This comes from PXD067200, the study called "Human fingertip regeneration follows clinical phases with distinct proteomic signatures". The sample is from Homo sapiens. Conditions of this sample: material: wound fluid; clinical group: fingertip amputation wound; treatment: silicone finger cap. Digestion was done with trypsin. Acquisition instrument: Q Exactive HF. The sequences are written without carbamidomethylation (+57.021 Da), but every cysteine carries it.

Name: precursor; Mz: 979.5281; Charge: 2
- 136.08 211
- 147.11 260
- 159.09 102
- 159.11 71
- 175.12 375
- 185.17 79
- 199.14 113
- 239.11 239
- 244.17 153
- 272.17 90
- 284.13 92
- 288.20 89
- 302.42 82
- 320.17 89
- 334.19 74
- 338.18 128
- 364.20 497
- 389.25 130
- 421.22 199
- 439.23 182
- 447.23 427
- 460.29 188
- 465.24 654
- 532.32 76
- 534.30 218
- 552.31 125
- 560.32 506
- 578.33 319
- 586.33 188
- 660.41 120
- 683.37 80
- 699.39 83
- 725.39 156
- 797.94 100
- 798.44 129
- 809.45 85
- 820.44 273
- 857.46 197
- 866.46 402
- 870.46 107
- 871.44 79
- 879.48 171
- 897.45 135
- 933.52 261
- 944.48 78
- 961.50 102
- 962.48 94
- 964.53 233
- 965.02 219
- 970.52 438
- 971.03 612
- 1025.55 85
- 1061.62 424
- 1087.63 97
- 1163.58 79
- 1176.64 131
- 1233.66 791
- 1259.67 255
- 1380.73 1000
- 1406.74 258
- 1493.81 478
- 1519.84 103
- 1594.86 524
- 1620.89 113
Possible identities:
1. [+26.0157]-SLHTLFGDKLCTVATLR, good, 90%
Theoretical neutral mass: 1957.0455 Da
Precursor mass error: -2.0 ppm
Share of listed intensity explained: 68%
Backbone bonds with an ion: 14 of 16
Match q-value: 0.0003
Protein match: Albumin (ALB, P02768)
Protein positions: 89-105
Organism: Homo sapiens
Precursor neutral mass: 1957.042 Da
Fragment matches:
- 136.08 211 [?]
- 147.11 260 [?]
- 159.09 102 [?]
- 159.11 71 [?]
- 175.12 375 [y1+]
- 185.17 79 [?]
- 199.14 113 [a2+]
- 239.11 239 [internal-HT]
- 244.17 153 [?]
- 272.17 90 [?]
- 284.13 92 [?]
- 288.20 89 [y2+]
- 302.42 82 [?]
- 320.17 89 [?]
- 334.19 74 [?]
- 338.18 128 [?]
- 364.20 497 [b3+]
- 389.25 130 [y3+]
- 421.22 199 [?]
- 439.23 182 [?]
- 447.23 427 [b4-H2O+]
- 460.29 188 [y4+]
- 465.24 654 [b4+]
- 532.32 76 [?]
- 534.30 218 [?]
- 552.31 125 [?]
- 560.32 506 [b5-H2O+]
- 578.33 319 [b5+]
- 586.33 188 [?]
- 660.41 120 [y6+]
- 683.37 80 [?]
- 699.39 83 [?]
- 725.39 156 [b6+]
- 797.94 100 [y14++]
- 798.44 129 [y14++ iso1]
- 809.45 85 [?]
- 820.44 273 [y7+]
- 857.46 197 [y15-H2O++]
- 866.46 402 [y15++]
- 870.46 107 [?]
- 871.44 79 [?]
- 879.48 171 [?]
- 897.45 135 [b8+]
- 933.52 261 [y8+]
- 944.48 78 [?]
- 961.50 102 [?]
- 962.48 94 [?]
- 964.53 233 [?]
- 965.02 219 [?]
- 970.52 438 [precursor-H2O++]
- 971.03 612 [precursor-NH3++]
- 1025.55 85 [b9+]
- 1061.62 424 [y9+]
- 1087.63 97 [?]
- 1163.58 79 [?]
- 1176.64 131 [y10+]
- 1233.66 791 [y11+]
- 1259.67 255 [?]
- 1380.73 1000 [y12+]
- 1406.74 258 [?]
- 1493.81 478 [y13+]
- 1519.84 103 [?]
- 1594.86 524 [y14+]
- 1620.89 113 [?]